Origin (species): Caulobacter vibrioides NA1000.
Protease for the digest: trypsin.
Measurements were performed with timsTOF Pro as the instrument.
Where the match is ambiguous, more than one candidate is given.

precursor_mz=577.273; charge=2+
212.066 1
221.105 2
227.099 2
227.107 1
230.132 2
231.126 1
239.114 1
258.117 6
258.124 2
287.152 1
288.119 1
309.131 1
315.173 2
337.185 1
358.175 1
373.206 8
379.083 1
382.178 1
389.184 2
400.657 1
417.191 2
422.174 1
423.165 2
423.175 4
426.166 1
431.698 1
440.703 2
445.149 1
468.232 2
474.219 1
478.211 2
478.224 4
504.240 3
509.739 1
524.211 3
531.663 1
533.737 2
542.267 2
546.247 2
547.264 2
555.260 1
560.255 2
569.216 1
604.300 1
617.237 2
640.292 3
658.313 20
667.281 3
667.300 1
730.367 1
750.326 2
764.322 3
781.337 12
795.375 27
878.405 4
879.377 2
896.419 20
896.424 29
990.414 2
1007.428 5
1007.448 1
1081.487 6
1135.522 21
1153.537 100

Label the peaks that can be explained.
1153.537 is p, 896.424 is y8, 795.375 is y7, 658.313 is y6, 781.337 is b7, 373.206 is y3, 1007.428 is b9, 878.405 is b8, 423.175 is int. HGNN, 478.224 is b4-18, 764.322 is b7-17, 258.124 is b2, 230.132 is a2, 389.184 is y7-18^2, 990.414 is b9-17, 667.300 is b6, 309.131 is int. HGN

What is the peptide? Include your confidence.
AWTHGNNPEK, probability 99%